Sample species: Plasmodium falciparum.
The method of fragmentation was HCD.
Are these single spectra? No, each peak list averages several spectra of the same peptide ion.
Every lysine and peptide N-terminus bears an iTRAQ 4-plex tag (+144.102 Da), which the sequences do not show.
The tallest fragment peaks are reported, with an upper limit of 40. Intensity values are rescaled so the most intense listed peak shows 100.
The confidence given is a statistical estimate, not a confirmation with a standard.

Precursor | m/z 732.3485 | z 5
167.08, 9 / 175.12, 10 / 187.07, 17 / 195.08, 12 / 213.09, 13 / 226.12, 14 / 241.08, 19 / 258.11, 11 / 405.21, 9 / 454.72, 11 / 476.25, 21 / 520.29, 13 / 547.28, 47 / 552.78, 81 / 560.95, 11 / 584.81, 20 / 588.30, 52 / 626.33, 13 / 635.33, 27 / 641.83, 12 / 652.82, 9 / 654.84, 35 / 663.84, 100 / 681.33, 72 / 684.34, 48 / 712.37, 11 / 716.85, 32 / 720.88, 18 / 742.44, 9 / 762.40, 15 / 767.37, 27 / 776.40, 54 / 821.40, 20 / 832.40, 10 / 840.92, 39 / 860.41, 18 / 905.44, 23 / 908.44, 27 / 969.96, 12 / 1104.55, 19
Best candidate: QIAERPAEETGPQEEEGETAGEAPVSHHAATER
Confidence in the match: 0.99
Other possibilities: n/a
Chemical formula: C148[13C]3H237N46[15N]O59
Monoisotopic mass: 3656.7061 Da
Cleavages seen: 23 of 32
Order taken from the database: Q1-R5, P6-E8, G17-E18, P24-V25, T31-E32
Assigned peaks: y1 (175.12); internal-EG (187.07); internal-PQ (226.12); internal-QE (258.11); y3 (405.21); y8^2+ (454.72); y4 (476.25); b8^2+ (520.29); y5 (547.28); y10^2+ (552.78); b9^2+ (584.81); y11^2+ (588.30); b10-H2O^2+ (626.33); b10^2+ (635.33); y12^2+ (652.82); b11-H2O^2+ (654.84); b11^2+ (663.84); y13^2+ (681.33); y6 (684.34); b12^2+ (712.37); y14^2+ (716.85); b5 (742.44); y15^2+ (767.37); b13^2+ (776.40); y7 (821.40); b14-NH3^2+ (832.40); b14^2+ (840.92); y17^2+ (860.41); b15^2+ (905.44); y8 (908.44); b16^2+ (969.96); y10 (1104.55)